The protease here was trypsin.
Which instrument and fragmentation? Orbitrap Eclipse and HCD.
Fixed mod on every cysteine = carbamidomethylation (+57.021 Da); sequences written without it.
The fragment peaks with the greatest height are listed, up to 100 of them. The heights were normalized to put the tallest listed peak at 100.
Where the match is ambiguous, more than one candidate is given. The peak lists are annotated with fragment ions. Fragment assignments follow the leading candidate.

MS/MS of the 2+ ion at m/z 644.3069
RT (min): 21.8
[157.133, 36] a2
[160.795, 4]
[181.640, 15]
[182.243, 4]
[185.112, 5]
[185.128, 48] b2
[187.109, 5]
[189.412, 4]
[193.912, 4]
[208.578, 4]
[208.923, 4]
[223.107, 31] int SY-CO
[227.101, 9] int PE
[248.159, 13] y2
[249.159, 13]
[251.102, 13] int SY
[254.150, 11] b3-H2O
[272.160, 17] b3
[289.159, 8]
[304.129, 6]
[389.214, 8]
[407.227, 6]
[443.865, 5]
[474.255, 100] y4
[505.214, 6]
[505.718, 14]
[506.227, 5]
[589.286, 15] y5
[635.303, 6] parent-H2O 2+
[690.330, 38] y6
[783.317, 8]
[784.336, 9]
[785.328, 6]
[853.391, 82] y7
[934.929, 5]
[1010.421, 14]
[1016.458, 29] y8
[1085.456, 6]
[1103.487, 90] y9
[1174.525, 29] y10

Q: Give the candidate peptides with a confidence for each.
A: IASYYTDPETK (99%)

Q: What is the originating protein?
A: Hexokinase-1 (HXK1, P04806), residues 217 to 227.

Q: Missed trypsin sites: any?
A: No, none.